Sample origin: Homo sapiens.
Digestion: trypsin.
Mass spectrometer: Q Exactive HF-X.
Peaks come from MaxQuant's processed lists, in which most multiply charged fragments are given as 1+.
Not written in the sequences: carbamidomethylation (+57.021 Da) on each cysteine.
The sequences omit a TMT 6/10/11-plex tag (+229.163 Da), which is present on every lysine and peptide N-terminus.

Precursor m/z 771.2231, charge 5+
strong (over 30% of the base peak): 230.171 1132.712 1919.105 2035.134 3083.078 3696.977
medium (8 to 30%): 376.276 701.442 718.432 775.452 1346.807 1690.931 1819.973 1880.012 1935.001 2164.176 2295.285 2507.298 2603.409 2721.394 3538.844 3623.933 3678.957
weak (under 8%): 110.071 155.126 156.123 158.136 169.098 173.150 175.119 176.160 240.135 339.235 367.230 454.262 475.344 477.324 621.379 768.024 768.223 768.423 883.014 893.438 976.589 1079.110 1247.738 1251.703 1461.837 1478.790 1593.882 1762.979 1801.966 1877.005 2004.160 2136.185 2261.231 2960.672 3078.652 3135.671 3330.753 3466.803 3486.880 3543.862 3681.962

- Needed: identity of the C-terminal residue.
  The residue is lysine (K).

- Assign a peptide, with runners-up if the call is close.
  HSYFEKPKVDDEPMDVDKGPGSTK
Posterior probability: 99%

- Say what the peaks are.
  cleaved tag: 230.171
b10: 1919.105
y7: 1132.712
y22-H2O++: 1690.931
y9: 1346.807
y6: 775.452
y5: 718.432
y1: 376.276
y10: 1461.837
b1: 367.230
y8: 1247.738
imm H: 110.071
b2: 454.262
y2: 477.324
b5: 893.438
a1: 339.235
y4: 621.379

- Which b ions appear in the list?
  b1, b2, b5 and b10.